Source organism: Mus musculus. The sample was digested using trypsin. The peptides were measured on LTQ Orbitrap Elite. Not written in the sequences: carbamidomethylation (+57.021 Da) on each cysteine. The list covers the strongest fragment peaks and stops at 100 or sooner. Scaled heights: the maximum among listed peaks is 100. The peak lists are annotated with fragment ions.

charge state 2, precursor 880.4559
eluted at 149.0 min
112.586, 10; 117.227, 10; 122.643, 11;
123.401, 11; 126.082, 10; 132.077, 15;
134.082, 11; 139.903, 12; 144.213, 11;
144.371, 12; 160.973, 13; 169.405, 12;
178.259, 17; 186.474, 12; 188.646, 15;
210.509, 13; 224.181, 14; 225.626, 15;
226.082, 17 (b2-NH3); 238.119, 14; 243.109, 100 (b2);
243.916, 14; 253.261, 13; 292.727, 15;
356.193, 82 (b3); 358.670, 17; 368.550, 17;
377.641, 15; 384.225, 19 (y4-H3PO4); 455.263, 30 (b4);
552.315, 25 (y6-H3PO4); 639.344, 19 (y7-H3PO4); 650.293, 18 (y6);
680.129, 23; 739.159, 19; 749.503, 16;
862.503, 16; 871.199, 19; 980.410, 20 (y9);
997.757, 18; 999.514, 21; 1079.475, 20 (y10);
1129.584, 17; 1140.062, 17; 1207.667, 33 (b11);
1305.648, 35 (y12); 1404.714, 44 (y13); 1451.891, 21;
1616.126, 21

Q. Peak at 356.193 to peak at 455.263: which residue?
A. Peak-to-peak difference 99.070; matches valine (V), residue mass 99.068.

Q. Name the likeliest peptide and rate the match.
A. NQLVLIVNESPAS(ph)PAK
Match probability: 0.95
Also possible: nothing close